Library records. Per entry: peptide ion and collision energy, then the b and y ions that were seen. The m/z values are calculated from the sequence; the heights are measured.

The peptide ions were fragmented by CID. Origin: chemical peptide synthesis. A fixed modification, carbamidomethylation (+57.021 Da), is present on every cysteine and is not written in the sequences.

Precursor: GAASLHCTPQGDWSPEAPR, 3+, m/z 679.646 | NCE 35
272.172 -- 60 [y2]; 285.156 -- 130 [y5++]; 328.672 -- 50 [y6++]; 343.209 -- 60 [y3]; 399.682 -- 10 [b8++]; 421.711 -- 70 [y7++]; 448.208 -- 10 [b9++]; 472.251 -- 50 [y4];
479.225 -- 10 [y8++]; 507.736 -- 60 [y9++]; 512.237 -- 180 [b10++]; 537.278 -- 20 [b6]; 540.748 -- 80 [b11++]; 569.304 -- 999 [y5]; 598.262 -- 400 [b12++]; 620.291 -- 490 [y11++];
656.336 -- 629 [y6]; 670.815 -- 100 [y12++]; 691.301 -- 450 [b13++]; 697.309 -- 20 [b7]; 734.817 -- 979 [b14++]; 783.344 -- 20 [b15++]; 798.356 -- 390 [b8]; 819.360 -- 20 [y14++];
842.416 -- 270 [y7]; 847.865 -- 50 [b16++]; 875.902 -- 40 [y15++]; 883.384 -- 230 [b17++]; 919.418 -- 50 [y16++]; 931.910 -- 20 [b18++]; 954.937 -- 20 [y17++]; 957.442 -- 50 [y8];
1014.464 -- 180 [y9]; 1023.468 -- 70 [b10]; 1080.489 -- 30 [b11]; 1195.516 -- 60 [b12]; 1381.595 -- 20 [b13]; 1468.627 -- 40 [b14]

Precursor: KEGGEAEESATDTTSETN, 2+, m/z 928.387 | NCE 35
363.151 -- 30 [y3]; 450.183 -- 80 [y4]; 501.230 -- 80 [b5]; 551.231 -- 100 [y5]; 572.267 -- 130 [b6]; 652.278 -- 170 [y6]; 653.276 -- 40 [b13++]; 701.310 -- 320 [b7];
703.799 -- 50 [b14++]; 747.316 -- 40 [b15++]; 767.305 -- 140 [y7]; 811.837 -- 280 [b16++]; 830.353 -- 639 [b8]; 862.361 -- 999 [b17++]; 868.353 -- 340 [y8]; 917.385 -- 180 [b9];
939.390 -- 60 [y9]; 988.422 -- 679 [b10]; 1026.422 -- 270 [y10]; 1089.469 -- 529 [b11]; 1155.465 -- 190 [y11]; 1204.496 -- 480 [b12]; 1284.507 -- 90 [y12]; 1305.544 -- 380 [b13];
1355.544 -- 70 [y13]; 1406.592 -- 490 [b14]; 1493.624 -- 220 [b15]; 1541.609 -- 10 [y15]; 1598.630 -- 50 [y16]; 1622.666 -- 400 [b16]; 1723.714 -- 10 [b17]

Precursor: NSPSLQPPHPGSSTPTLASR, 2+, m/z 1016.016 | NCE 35
446.272 -- 20 [y4]; 499.251 -- 20 [b5]; 537.283 -- 30 [y11++]; 605.812 -- 70 [y12++]; 627.310 -- 60 [b6]; 644.373 -- 110 [y6]; 702.865 -- 450 [y14++]; 724.362 -- 20 [b7];
745.420 -- 30 [y7]; 766.894 -- 20 [y15++]; 832.452 -- 40 [y8]; 915.479 -- 460 [y18++]; 919.484 -- 30 [y9]; 958.474 -- 310 [b9]; 976.506 -- 100 [y10]; 1055.527 -- 20 [b10];
1073.559 -- 669 [y11]; 1210.617 -- 50 [y12]; 1286.612 -- 10 [b13]; 1307.670 -- 100 [y13]; 1387.660 -- 50 [b14]; 1404.723 -- 999 [y14]; 1532.782 -- 40 [y15]; 1698.845 -- 10 [b17]

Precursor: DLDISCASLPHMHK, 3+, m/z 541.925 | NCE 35
229.118 -- 70 [b2]; 344.145 -- 60 [b3]; 381.708 -- 20 [y6++]; 457.229 -- 30 [b4]; 584.273 -- 340 [y10++]; 640.816 -- 210 [y11++]; 649.324 -- 20 [y5]; 698.329 -- 999 [y12++]

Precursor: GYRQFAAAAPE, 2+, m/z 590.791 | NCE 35
245.113 -- 539 [y2]; 316.150 -- 100 [y3]; 387.187 -- 20 [y4]; 433.219 -- 30 [b8++]; 458.225 -- 20 [y5]; 468.738 -- 100 [b9++]; 480.749 -- 10 [y9++]; 505.252 -- 10 [b4];
517.264 -- 110 [b10++]; 529.262 -- 30 [y6]; 562.280 -- 40 [y10++]; 652.320 -- 10 [b5]; 723.357 -- 40 [b6]; 794.394 -- 60 [b7]; 865.432 -- 200 [b8]; 936.469 -- 999 [b9];
960.490 -- 10 [y9]

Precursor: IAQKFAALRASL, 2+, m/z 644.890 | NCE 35
185.128 -- 10 [b2]; 313.187 -- 120 [b3]; 441.282 -- 90 [b4]; 446.272 -- 150 [y4]; 488.801 -- 120 [y9++]; 500.309 -- 150 [b9++]; 535.827 -- 160 [b10++]; 552.830 -- 140 [y10++];
559.356 -- 170 [y5]; 579.343 -- 160 [b11++]; 588.350 -- 579 [b5]; 630.393 -- 270 [y6]; 659.388 -- 60 [b6]; 701.430 -- 539 [y7]; 730.425 -- 80 [b7]; 843.509 -- 90 [b8];
848.499 -- 999 [y8]; 976.594 -- 220 [y9]; 999.610 -- 20 [b9]; 1104.652 -- 40 [y10]

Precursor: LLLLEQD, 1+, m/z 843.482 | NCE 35
262.103 -- 90 [y2]; 340.259 -- 290 [b3]; 391.146 -- 140 [y3]; 453.344 -- 200 [b4]; 504.230 -- 340 [y4]; 582.386 -- 889 [b5]; 617.314 -- 450 [y5]; 710.445 -- 999 [b6];
730.398 -- 110 [y6]

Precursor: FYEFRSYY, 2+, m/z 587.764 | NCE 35
182.081 -- 160 [y1]; 311.139 -- 340 [b2]; 345.145 -- 40 [y2]; 432.177 -- 40 [y3]; 440.182 -- 130 [b3]; 497.227 -- 130 [b7++]; 514.230 -- 50 [y7++]; 735.346 -- 340 [y5];
743.351 -- 110 [b5]; 830.383 -- 80 [b6]; 864.389 -- 999 [y6]; 993.446 -- 390 [b7]; 1027.452 -- 60 [y7]

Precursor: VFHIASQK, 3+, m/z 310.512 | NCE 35
273.666 -- 40 [y5++]; 284.666 -- 40 [b5++]; 342.195 -- 60 [y6++]; 362.203 -- 40 [y3]; 384.203 -- 50 [b3]; 415.730 -- 999 [y7++]; 433.241 -- 40 [y4]; 546.325 -- 30 [y5]